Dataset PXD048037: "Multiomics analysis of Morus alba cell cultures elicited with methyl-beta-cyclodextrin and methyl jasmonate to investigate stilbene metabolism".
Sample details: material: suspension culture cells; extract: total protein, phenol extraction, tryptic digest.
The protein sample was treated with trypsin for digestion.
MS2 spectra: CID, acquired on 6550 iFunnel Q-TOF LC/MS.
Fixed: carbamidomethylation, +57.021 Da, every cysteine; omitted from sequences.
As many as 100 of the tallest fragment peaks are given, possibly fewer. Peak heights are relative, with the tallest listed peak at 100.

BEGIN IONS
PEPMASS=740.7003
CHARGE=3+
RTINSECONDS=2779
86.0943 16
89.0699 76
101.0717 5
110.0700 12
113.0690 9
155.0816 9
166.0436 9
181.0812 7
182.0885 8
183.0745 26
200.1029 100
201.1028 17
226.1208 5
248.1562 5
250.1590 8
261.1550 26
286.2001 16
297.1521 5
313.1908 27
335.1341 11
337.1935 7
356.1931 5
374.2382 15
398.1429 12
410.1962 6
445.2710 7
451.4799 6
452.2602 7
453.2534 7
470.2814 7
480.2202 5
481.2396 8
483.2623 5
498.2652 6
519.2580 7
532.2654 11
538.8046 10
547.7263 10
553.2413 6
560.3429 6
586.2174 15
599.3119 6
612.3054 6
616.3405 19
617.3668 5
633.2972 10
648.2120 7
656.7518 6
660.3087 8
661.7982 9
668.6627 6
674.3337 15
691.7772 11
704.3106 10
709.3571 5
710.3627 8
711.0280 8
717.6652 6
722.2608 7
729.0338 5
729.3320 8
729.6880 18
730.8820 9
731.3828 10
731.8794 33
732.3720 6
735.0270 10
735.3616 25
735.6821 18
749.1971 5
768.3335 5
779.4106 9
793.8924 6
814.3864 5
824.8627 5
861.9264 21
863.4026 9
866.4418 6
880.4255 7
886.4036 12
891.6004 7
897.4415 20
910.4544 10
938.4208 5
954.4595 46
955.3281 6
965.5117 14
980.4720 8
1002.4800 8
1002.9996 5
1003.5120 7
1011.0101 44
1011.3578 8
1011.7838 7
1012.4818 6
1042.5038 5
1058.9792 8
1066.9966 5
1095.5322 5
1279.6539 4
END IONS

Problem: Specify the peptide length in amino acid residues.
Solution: The peptide is 20 residues long.

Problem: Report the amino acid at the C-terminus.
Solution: Lysine, symbol K.

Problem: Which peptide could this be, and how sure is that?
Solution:
  AQLNATLNHYNNSYGNAINK	confident, 99%

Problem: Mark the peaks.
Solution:
* 86.0943 = L/I immonium
* 101.0717 = Q immonium
* 110.0700 = H immonium
* 183.0745 = b2-NH3
* 200.1029 = b2
* 261.1550 = y2
* 313.1908 = b3
* 335.1341 = int. YGN
* 356.1931 = int. QLN
* 374.2382 = y3
* 410.1962 = b4-NH3
* 445.2710 = y4
* 481.2396 = b5-NH3
* 498.2652 = b5
* 599.3119 = b6
* 612.3054 = b11-NH3²⁺
* 616.3405 = y6
* 674.3337 = y18³⁺
* 735.0270 = precursor-NH3³⁺
* 779.4106 = y7
* 861.9264 = y15²⁺
* 866.4418 = y8
* 897.4415 = y16²⁺
* 954.4595 = y17²⁺
* 980.4720 = y9
* 1002.4800 = y18-NH3²⁺
* 1011.0101 = y18²⁺